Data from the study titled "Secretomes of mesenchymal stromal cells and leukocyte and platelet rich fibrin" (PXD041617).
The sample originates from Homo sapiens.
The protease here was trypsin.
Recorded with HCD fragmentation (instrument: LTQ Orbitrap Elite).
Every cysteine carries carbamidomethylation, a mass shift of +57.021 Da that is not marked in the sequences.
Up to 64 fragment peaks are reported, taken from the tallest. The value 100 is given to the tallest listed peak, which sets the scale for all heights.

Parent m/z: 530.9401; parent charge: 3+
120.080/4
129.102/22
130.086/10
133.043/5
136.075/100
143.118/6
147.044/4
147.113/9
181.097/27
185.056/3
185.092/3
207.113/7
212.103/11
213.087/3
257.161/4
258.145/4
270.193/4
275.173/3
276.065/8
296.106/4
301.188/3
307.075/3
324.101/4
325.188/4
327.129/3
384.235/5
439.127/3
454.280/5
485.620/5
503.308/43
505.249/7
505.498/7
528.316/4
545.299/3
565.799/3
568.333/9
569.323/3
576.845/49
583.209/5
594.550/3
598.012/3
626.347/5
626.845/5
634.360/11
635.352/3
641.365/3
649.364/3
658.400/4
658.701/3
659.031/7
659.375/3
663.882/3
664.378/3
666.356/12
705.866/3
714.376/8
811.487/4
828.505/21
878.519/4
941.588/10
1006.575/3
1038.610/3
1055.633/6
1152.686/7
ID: YCDPNLGLRVQQK (firm, 99%)
Elemental formula: C68H111N21O21S
Calculated monoisotopic mass: 1589.7984 Da
Precursor error: +0.0 ppm
Source protein: Tumor necrosis factor receptor superfamily member 5 (CD40, P25942)
Species: Homo sapiens
Precursor neutral mass: 1589.798 Da
Residues the ladder does not order: G7-L8, R9-Q11
Peak assignments:
* 129.102 = y1-H2O
* 130.086 = y1-NH3
* 133.043 = immonium C(cam)
* 136.075 = immonium Y
* 147.113 = y1
* 185.092 = internal DP-CO
* 212.103 = internal PN
* 213.087 = internal DP
* 257.161 = y2-H2O
* 258.145 = y2-NH3
* 270.193 = internal LR
* 275.173 = y2
* 276.065 = internal CD
* 296.106 = a2
* 324.101 = b2
* 325.188 = internal PNL
* 327.129 = internal DPN
* 384.235 = internal RVQ
* 439.127 = b3
* 528.316 = y9 2+
* 568.333 = y10-NH3 2+
* 576.845 = y10 2+
* 634.360 = y11 2+
* 658.400 = y5
* 705.866 = y12-NH3 2+
* 714.376 = y12 2+
* 811.487 = y7-NH3
* 828.505 = y7
* 941.588 = y8
* 1038.610 = y9-NH3
* 1055.633 = y9
* 1152.686 = y10